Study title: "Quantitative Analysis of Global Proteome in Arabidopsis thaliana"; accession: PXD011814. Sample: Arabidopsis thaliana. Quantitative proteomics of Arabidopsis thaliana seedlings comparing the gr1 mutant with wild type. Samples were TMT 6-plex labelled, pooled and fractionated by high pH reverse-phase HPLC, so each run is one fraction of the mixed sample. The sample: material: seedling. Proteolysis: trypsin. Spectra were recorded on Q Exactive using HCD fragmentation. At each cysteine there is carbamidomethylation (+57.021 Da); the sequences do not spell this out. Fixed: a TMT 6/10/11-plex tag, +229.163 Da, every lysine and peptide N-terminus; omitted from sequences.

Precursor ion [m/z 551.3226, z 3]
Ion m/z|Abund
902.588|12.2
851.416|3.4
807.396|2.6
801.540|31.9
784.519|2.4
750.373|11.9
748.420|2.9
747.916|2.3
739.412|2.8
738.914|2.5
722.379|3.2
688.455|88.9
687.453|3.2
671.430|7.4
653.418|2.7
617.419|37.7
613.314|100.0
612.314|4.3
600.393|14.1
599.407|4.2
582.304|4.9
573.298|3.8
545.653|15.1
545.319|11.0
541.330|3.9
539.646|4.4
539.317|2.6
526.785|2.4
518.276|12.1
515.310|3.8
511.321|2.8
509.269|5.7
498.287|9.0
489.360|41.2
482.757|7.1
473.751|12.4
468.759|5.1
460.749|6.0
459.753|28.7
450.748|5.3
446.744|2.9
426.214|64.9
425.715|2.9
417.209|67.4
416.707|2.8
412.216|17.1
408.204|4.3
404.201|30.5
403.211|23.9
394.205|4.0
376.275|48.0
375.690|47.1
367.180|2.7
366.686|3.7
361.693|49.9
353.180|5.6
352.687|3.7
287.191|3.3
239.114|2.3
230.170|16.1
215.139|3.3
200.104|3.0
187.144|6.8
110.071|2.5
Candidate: GPNDHTIAQIK
Assignment confidence: 0.99
PTMs: only the fixed ones
Monoisotopic mass: 1650.9459 Da
Precursor mass error: +0.0 ppm
Explained intensity: 75%
Residues whose order the peaks leave open: P2-N3
What each peak is:
110.071 imm H
187.144 internal TI-CO
200.104 internal AQ
215.139 internal TI
230.170 tag ion
239.114 internal HT
287.191 b1
366.686 b5-H2O++
367.180 b5-NH3++
375.690 b5++
376.275 y1
417.209 b6-H2O++
426.214 b6++
473.751 b7-H2O++
482.757 b7++
489.360 y2
498.287 b3
509.269 b8-H2O++
511.321 y7-H2O++
518.276 b8++
545.319 precursor-H2O+++
545.653 precursor-NH3+++
573.298 b9-H2O++
582.304 b9++
599.407 y3-H2O
600.393 y3-NH3
613.314 b4
617.419 y3
671.430 y4-NH3
688.455 y4
722.379 a5
750.373 b5
784.519 y5-NH3
801.540 y5
851.416 b6
902.588 y6